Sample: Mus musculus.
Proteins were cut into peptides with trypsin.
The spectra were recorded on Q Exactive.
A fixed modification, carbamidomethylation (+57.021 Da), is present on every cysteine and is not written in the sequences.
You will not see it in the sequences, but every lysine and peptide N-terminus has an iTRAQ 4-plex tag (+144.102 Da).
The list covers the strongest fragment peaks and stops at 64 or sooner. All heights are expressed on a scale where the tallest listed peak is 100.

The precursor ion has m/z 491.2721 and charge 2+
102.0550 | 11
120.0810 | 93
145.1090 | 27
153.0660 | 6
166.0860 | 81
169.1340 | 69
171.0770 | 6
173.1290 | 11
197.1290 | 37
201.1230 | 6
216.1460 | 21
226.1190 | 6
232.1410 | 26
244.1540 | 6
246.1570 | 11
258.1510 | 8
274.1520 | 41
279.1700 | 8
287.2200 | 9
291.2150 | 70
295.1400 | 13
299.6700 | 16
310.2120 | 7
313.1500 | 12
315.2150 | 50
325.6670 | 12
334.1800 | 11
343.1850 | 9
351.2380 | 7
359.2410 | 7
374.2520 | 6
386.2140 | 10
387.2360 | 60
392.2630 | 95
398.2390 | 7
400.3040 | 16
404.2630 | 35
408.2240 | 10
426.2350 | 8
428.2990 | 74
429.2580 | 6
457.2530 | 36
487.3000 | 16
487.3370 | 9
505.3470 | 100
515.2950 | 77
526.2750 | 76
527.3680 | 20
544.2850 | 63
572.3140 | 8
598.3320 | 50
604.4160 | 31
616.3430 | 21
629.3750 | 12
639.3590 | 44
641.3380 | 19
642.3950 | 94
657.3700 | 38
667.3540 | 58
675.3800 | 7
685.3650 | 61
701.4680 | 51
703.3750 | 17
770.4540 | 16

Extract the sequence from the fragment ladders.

From precursor m/z 491.2721 and charge 2+, the neutral mass comes to 980.530 Da.

From a start of one proton (1.007), the b ions read from the N-terminal end:
b1 274.1520: +273.1447 = E with the terminal +144.10
b2 387.2360: +113.0840 = L/I
b3 515.2950: +128.0590 = Q
b4 616.3430: +101.0480 = T
b5 703.3750: +87.0320 = S
Last b ion to MH+ minus water: 260.15 = a gap that may be F + L/I (this step gives no order)

Together the steps give ELQTS[260.15], with each open stretch written as its mass. Any L could be I.

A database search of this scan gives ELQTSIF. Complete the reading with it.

IF weighs 260.152, for the gap of 260.15.
Total: 980.530 Da calculated, 980.530 Da from the precursor.

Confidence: secure
Assigned peaks: 102.0550: imm(E), 120.0810: imm(F), 145.1090: intact tag, 166.0860: y1+, 246.1570: a1+, 274.1520: b1+, 279.1700: y2+, 359.2410: a2+, 387.2360: b2+, 487.3000: a3+, 515.2950: b3+, 598.3320: b4-H2O+, 616.3430: b4+, 675.3800: a5+, 685.3650: b5-H2O+, 703.3750: b5+